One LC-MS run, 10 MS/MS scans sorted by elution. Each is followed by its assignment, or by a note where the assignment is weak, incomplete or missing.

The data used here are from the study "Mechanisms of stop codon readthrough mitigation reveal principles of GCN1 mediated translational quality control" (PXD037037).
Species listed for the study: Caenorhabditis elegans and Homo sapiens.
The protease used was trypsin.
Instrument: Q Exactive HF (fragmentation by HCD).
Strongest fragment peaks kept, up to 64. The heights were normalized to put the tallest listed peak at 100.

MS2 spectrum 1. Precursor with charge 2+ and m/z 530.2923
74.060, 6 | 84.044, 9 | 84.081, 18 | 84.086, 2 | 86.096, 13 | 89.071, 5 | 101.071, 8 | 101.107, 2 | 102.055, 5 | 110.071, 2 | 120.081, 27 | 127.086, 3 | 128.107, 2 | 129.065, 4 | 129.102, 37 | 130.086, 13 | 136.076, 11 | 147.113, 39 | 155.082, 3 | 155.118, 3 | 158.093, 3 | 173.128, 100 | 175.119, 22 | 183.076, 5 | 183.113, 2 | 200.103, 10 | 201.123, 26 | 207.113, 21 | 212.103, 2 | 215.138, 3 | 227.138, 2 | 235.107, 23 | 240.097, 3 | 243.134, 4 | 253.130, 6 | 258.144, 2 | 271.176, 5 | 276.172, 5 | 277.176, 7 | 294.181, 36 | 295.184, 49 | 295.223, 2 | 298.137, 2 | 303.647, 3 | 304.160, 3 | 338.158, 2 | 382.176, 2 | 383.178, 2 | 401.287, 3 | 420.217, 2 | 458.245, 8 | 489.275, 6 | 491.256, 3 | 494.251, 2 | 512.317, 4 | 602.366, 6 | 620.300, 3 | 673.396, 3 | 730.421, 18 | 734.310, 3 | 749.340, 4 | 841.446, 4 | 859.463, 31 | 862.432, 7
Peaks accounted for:
175.119,y1 +R
304.160,y2 +E
489.275,y3 +K(cam)
602.366,y4 +L
673.396,y5 +A
730.421,y6 +G
859.463,y7 +E
201.123,b2 +TV
158.093,y1-NH3
841.446,y7-H2O
183.113,b2-H2O
74.060,a1
173.128,a2
84.044,imm(E-H2O)
86.096,imm(L/I)
102.055,imm(E)
Putative peptide: TVEGALK(cam)ER (confidence 0.75); anything else (confidence 0.25)

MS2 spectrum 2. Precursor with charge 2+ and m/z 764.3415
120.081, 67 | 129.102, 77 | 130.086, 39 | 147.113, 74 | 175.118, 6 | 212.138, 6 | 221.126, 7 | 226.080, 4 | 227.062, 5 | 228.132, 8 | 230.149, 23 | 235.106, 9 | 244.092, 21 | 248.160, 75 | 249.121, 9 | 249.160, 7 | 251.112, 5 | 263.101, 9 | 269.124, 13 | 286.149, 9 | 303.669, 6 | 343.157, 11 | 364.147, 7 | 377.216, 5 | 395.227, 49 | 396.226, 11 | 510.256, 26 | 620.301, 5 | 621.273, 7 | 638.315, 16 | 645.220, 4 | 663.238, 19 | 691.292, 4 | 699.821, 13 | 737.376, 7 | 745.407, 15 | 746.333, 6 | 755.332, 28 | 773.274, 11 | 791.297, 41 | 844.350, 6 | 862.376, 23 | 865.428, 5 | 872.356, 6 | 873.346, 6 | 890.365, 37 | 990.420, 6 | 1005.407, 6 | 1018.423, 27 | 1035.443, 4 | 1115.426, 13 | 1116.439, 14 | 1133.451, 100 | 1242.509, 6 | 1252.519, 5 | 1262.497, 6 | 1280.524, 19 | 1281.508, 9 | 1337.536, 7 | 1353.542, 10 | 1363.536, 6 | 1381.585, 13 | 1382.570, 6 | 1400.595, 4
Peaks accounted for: none made
Putative peptide: no confident match

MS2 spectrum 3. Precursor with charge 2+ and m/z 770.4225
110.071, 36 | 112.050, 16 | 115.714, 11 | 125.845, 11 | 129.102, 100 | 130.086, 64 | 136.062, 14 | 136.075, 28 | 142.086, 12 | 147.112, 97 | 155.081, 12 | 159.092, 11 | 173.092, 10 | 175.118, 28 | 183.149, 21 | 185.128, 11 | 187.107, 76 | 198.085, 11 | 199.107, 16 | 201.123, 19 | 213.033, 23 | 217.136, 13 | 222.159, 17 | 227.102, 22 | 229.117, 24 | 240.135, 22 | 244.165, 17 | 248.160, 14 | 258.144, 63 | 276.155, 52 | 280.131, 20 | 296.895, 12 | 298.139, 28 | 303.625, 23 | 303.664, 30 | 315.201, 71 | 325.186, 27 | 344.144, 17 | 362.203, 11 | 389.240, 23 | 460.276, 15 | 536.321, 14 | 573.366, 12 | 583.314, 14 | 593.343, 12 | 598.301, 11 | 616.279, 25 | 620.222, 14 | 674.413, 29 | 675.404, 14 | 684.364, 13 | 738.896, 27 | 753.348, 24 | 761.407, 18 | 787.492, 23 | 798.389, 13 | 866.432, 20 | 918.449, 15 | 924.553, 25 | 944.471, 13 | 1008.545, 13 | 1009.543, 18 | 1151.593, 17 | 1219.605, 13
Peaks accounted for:
147.112,y1 +K
276.155,y2 +E
389.240,y3 +L
460.276,y4 +A
573.366,y5 +L
674.413,y6 +T
787.492,y7 +I
924.553,y8 +H
173.092,b2 +AT
753.348,b6
866.432,b7 +I
1151.593,b10 +TLA
129.102,y1-H2O
130.086,y1-NH3
258.144,y2-H2O
155.081,b2-H2O
761.407,parent-H2O^2
110.071,imm(H)
Putative peptide: ATEK(cm)QHITLALEK (confidence 0.70); anything else (confidence 0.30)

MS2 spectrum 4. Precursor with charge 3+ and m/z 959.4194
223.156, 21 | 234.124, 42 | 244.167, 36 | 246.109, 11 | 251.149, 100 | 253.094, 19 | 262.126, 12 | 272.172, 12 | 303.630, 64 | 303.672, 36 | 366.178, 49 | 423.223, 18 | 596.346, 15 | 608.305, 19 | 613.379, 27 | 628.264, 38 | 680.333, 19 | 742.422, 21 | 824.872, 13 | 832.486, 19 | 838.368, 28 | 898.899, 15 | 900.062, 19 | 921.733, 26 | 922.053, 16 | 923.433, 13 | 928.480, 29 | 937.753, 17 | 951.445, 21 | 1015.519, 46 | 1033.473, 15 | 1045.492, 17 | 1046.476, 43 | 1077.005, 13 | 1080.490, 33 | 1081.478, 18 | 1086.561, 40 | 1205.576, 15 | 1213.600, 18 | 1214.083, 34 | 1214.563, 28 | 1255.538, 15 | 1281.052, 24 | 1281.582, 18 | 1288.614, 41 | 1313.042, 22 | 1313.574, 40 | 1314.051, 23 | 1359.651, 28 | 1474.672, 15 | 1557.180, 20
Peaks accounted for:
244.167,y2 +PK
613.379,y6
742.422,y7 +E
928.480,y9 +GE
1015.519,y10 +S
1086.561,y11 +A
1288.614,y13 +SD
1359.651,y14 +A
680.333,y14^2
1474.672,y15 +D
824.872,y17^2 +SS
1255.538,y24^2
1313.042,y25^2 +D
251.149,b2 +IH
366.178,b3 +D
608.305,b5 +LE
838.368,b7 +DD
951.445,b8 +L
1080.490,b9 +E
596.346,y6-NH3
223.156,a2
937.753,parent-CH4SO^3
253.094,int HD
Putative peptide: IHDLEDDLEM(ox)SSDASDASGEEGGRVPK via the M+1 peak (confidence 0.99)

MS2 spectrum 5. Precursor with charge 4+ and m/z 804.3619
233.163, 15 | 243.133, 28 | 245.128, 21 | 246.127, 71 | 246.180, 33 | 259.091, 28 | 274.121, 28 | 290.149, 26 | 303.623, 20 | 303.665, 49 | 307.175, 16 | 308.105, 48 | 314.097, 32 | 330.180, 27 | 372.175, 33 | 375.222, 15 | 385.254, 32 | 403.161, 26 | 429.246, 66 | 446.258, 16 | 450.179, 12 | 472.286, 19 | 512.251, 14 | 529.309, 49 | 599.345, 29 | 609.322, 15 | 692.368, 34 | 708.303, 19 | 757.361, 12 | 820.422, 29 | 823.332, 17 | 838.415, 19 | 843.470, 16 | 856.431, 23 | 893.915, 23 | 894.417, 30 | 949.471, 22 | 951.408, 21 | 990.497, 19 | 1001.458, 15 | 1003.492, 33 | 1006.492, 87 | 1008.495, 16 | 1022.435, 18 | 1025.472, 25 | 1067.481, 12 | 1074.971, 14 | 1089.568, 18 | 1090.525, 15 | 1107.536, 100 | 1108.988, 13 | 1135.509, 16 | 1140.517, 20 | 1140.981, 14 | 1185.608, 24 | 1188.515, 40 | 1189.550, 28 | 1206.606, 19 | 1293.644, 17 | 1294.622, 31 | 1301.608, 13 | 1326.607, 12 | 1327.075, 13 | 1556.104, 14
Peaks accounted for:
246.180,y2 +VK
375.222,y3 +E
446.258,y4 +A
609.322,y5 +Y
1025.472,y8 +C(cam)QQ
1188.515,y9 +Y
1301.608,y10 +L
893.915,y14^2
1001.458,y16^2 +TN
1074.971,y17^2 +M(ox)
290.149,b3 +AAF
450.179,b4 +C(cam)
894.417,y14^2 isotope
Putative peptide: AAFC(cam)LEELMM(ox)TNPHNHLYC(cam)QQYAEVK via the M+1 peak (confidence 0.80); AAFC(cam)LEELM(ox)MTNPHNHLYC(cam)QQYAEVK via the M+1 peak (confidence 0.20)

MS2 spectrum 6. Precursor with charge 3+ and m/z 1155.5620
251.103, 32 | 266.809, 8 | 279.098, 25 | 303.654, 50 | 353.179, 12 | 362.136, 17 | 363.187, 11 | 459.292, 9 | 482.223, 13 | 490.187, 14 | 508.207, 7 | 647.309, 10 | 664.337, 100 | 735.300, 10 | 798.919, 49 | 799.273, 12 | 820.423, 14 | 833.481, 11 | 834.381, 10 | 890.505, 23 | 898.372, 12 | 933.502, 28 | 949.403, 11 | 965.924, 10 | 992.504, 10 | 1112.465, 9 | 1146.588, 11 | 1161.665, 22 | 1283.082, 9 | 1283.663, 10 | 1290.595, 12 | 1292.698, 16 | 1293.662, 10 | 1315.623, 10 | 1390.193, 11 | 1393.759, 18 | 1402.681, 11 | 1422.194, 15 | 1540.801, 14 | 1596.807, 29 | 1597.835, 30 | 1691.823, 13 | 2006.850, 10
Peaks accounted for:
363.187,y3 +SEK
898.372,y7
1112.465,y9 +VD
1315.623,y23^2
1422.194,y25^2 +NV
279.098,b2 +DY
508.207,b4 +TQ
1283.663,b23^2
735.300,y6-CH4SO
949.403,y8-CH4SO
1390.193,y25-CH4SO^2
362.136,b3-H2O
490.187,b4-H2O
251.103,a2
Putative peptide: DYTQINVGNLELSANHN(deam)ILQIVDVC(cam)M(ox)ESEK via the M+1 peak (confidence 0.20); DYTQINVGNLELSAN(deam)HNILQIVDVC(cam)M(ox)ESEK via the M+1 peak (confidence 0.15); DYTQINVGN(deam)LELSANHNILQIVDVC(cam)M(ox)ESEK via the M+1 peak (confidence 0.15); anything else (confidence 0.50)

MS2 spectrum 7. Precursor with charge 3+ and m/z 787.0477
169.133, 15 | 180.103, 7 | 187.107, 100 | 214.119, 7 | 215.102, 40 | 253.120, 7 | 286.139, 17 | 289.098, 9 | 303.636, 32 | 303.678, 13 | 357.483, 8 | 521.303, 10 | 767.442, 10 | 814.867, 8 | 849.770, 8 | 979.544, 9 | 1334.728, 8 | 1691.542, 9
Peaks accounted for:
521.303,y4
767.442,y6 +FV
215.102,b2 +DV
286.139,b3 +A
1334.728,y11-CH4SO
187.107,a2
214.119,int VN
289.098,int AGC(cam)
Putative peptide: DVAGC(cam)EEAKLEIM(ox)EFVNFLK via the M+1 peak (confidence 0.40); DVAGC(cam)EEAKIEIM(ox)EFVNFLK via the M+1 peak (confidence 0.20); anything else (confidence 0.40)

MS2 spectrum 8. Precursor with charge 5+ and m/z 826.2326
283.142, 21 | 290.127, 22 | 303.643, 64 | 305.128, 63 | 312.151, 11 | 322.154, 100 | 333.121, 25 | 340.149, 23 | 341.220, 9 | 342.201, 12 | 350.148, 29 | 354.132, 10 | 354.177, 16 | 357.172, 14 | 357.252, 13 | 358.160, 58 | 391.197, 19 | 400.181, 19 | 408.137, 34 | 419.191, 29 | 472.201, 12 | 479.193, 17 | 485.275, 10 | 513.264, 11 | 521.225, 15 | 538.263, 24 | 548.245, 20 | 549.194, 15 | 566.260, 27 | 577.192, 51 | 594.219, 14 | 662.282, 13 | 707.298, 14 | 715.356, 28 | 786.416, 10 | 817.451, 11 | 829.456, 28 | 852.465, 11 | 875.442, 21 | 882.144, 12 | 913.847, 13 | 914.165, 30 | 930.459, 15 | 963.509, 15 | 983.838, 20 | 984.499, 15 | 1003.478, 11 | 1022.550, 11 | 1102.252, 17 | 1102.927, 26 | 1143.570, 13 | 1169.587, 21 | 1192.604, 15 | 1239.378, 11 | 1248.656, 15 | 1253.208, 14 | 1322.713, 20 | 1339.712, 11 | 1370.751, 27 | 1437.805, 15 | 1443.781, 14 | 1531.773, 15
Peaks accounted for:
357.252,y3 +IPK
1253.208,y22^2
913.847,y24^3 +PH
1443.781,y25^2 +F
1102.252,y29^3
350.148,b2 +WY
479.193,b3 +E
594.219,b4 +D
707.298,b5 +L
322.154,a2
Putative peptide: WYEDLIPSAYFPHSQTM(ox)IHLLQALDVANRLEVIPK via the M+3 peak (confidence 0.85); anything else (confidence 0.15)

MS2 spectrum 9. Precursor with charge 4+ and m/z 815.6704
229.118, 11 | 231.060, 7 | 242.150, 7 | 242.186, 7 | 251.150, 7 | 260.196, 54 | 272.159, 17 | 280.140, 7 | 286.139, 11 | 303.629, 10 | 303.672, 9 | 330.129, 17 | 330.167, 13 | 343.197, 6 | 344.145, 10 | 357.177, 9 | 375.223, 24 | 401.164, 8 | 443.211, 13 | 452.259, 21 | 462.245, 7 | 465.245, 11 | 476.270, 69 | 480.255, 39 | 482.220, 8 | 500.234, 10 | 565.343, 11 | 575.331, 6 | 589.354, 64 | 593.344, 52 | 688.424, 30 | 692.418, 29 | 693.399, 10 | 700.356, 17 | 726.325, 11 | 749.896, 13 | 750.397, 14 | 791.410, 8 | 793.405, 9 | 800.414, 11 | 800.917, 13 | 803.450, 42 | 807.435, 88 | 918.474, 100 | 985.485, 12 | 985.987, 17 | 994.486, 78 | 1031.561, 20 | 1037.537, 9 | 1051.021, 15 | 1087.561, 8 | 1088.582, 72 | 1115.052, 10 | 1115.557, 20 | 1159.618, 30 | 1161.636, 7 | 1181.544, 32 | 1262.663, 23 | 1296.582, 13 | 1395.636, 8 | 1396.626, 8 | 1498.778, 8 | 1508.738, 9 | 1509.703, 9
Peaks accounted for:
260.196,y2 +LK
375.223,y3 +D
476.270,y4 +T
589.354,y5 +I
688.424,y6 +V
803.450,y7 +D
918.474,y8 +D
1031.561,y9 +L
1088.582,y10 +G
1159.618,y11 +A
272.159,b3 +SIA
343.197,b4 +A
480.255,b5 +H
593.344,b6 +L
807.435,b8 +VD
1262.663,b12
700.356,b13^2 +H
1498.778,b14 +V
749.896,b14^2
800.414,b15^2 +T
994.486,b18^2 +WSD
1051.021,b19^2 +I
1115.052,b21^2 +AG
242.186,y2-H2O
462.245,b5-H2O
575.331,b6-H2O
791.410,b15-H2O^2
985.485,b18-H2O^2
452.259,a5
565.343,a6
229.118,int DI
231.060,int DD
242.150,int IAG
251.150,int HL
280.140,int AAH
286.139,int GLD
330.129,int DDV
330.167,int ITD
344.145,int LDD
357.177,int DIAG
401.164,int GLDD
443.211,int LDDV
465.245,int HLVD
482.220,int NMHV
750.397,b14^2 isotope
800.917,b15^2 isotope
985.987,b18-H2O^2 isotope
1115.557,b21^2 isotope
Putative peptide: SIAAHLVDPLNMHVTWSDIAGLDDVITDLK (confidence 0.99)

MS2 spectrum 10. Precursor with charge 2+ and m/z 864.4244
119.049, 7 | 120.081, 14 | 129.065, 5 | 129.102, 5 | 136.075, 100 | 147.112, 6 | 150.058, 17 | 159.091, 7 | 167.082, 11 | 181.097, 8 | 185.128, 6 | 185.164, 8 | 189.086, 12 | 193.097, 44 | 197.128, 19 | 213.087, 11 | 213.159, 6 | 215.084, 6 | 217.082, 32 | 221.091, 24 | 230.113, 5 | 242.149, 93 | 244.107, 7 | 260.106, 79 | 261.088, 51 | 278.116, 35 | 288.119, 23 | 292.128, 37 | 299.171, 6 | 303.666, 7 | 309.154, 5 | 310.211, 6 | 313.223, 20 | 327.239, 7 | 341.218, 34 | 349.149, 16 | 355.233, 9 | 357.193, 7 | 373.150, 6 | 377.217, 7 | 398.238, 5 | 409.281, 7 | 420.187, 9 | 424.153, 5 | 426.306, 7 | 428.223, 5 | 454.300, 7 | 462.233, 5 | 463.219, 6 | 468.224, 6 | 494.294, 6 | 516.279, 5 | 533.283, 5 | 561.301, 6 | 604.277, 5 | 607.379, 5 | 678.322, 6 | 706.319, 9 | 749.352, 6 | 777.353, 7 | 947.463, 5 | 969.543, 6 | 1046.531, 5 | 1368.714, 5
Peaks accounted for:
150.058,y1 +M
278.116,y2 +Q
129.065,b2 +GA
242.149,b3 +L
341.218,b4 +V
454.300,b5 +L
1046.531,b10
260.106,y2-H2O
261.088,y2-NH3
424.153,y3-NH3
313.223,a4
426.306,a5
292.128,int AGY
349.149,int GYQ
357.193,int GWL
373.150,int EGW
420.187,int AGYQ
463.219,int LGYE
136.075,imm(Y)
159.091,imm(W)
Putative peptide: GALVLGYEGWLAGYQM (confidence 0.90)